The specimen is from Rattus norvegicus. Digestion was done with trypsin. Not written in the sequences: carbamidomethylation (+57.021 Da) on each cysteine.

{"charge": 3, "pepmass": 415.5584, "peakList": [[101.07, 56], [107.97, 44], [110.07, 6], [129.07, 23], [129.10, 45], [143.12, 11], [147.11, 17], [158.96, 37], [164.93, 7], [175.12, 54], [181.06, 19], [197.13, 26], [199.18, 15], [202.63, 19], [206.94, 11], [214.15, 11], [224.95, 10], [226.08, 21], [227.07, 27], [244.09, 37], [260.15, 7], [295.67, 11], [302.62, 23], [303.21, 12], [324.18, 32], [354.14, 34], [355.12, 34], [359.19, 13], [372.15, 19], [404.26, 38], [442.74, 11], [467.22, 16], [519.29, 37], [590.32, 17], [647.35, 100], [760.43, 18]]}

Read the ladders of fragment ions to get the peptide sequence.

The precursor sits at m/z 415.5584 with charge 3+, so the neutral mass is 1243.653 Da.

Take water plus a proton (19.018) as the start and read the y series from the C-terminus:
y1 175.12: +156.10 = R
y2 303.21: +128.09 = K
y3 404.26: +101.05 = T
y4 519.29: +115.03 = D
y5 590.32: +71.03 = A
y6 647.35: +57.03 = G
y7 760.43: +113.08 = L/I
MH+ minus the last y ion: 484.23 = a gap (residues unknown)

b ions read from the N-terminal end; the starting point is a proton (1.007):
b2 244.09: +243.08 = possibly D + Q, or E + N, or G + W (order not shown)
b3 372.15: +128.06 = Q

From b 372.15, y 760.43 and the neutral mass: 113.09 = L/I

Putting the steps together: (243.08 Da)QLLGADTKR. This is not a full sequence. L is written for L/I.

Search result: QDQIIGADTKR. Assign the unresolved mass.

243.08: QD, 243.086 by calculation
Peptide mass: 1243.652 Da (calculated).

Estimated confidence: 99%
Peaks accounted for: 175.12 [y_1 +R], 303.21 [y_2 +K], 404.26 [y_3 +T], 202.63 [y_3²⁺], 519.29 [y_4 +D], 260.15 [y_4²⁺], 590.32 [y_5 +A], 295.67 [y_5²⁺], 647.35 [y_6 +G], 324.18 [y_6²⁺], 760.43 [y_7 +I], 244.09 [b_2 +QD], 372.15 [b_3 +Q], 226.08 [b_2-H2O], 227.07 [b_2-NH3], 354.14 [b_3-H2O], 355.12 [b_3-NH3], 467.22 [b_4-H2O], 101.07 [a_1], 129.07 [GA internal]